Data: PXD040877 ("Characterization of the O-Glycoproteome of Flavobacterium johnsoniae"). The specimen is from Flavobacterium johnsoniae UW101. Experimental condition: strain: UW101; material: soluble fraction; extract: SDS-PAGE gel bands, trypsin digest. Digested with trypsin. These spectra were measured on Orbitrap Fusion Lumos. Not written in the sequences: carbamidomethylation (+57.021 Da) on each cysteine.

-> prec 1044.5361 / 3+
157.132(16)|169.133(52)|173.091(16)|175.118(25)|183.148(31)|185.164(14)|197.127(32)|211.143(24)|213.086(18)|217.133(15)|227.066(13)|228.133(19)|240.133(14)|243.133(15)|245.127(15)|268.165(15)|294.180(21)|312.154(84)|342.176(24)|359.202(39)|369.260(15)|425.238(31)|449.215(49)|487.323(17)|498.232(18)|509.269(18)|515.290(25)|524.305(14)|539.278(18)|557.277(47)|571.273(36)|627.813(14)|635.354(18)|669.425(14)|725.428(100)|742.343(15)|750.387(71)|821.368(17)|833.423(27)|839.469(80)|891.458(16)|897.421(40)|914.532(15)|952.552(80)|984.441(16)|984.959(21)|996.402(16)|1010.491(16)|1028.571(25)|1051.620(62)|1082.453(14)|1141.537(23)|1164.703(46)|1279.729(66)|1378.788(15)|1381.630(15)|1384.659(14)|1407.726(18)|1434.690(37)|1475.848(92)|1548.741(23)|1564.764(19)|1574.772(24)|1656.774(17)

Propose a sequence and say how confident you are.
IVRHEDM[Oxidation]PFLEDGTPVDIVLNPLGVPSR
Confidence in the match: secure

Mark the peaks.
PV-CO internal	169.133
y1+	175.118
PL-CO internal	183.148
a2+	185.164
PV internal	197.127
PL internal	211.143
LN internal	228.133
LE internal	243.133
y2-NH3+	245.127
PLG internal	268.165
PVD internal	312.154
y3-NH3+	342.176
y3+	359.202
b3+	369.260
PVDI internal	425.238
b7++	449.215
y5+	515.290
PVDIV internal	524.305
b9++	571.273
b10++	627.813
b5+	635.354
y7+	725.428
b6+	750.387
b7-CH4SO+	833.423
y8+	839.469
b7+	897.421
y9+	952.552
y10+	1051.620
b9+	1141.537
y11+	1164.703
y12+	1279.729
y13+	1378.788
b12-CH4SO+	1434.690
y14+	1475.848
b14+	1656.774

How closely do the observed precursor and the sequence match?
The error is -8.2 ppm, given a calculated m/z of 1044.5446.

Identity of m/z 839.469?
The ion y8+ gives the peak at m/z 839.469; it corresponds to the last 8 residues (NPLGVPSR), charge 1+.

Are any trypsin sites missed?
1, namely after R3.